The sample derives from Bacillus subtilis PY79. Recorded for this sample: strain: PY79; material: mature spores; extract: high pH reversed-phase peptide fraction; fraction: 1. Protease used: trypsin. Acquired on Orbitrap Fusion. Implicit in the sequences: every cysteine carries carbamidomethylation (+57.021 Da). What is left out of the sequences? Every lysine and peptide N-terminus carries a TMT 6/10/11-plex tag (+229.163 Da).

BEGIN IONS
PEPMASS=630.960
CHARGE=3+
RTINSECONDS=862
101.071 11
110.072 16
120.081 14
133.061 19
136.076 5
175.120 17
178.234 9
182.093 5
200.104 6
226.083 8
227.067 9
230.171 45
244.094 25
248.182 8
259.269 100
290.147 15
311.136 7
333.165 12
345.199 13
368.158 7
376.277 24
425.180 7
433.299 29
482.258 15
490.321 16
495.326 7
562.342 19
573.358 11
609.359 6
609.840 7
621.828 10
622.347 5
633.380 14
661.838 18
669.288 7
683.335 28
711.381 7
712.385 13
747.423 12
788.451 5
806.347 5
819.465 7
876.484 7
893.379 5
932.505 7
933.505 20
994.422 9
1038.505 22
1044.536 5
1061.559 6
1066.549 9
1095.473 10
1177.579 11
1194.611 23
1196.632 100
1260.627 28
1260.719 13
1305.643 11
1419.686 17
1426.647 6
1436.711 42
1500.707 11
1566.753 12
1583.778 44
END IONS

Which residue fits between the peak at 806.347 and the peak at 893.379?
Observed 87.032, residue mass 87.032, matched to serine (S).

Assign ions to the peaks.
y1 +R (175.12) | y2 +D (290.15) | y5 +TYD (669.29) | y6 +H (806.35) | y7 +S (893.38) | y8 +T (994.42) | y9 +T (1095.47) | b1 +N[Deamidated] (345.20) | b2 +H (482.26) | b4 +SN (683.34) | b4-H2O 2+ (333.17) | b10-H2O (1305.64) | Imm-H (110.07) | Imm-Y (136.08) | intact tag (230.17)

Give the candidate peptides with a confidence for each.
N[Deamidated]HSNITTSHTYDDR (very strong, 99%)

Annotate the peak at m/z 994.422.
Peak m/z 994.422 -> y8: the last 8 residues (TSHTYDDR), charge 1+.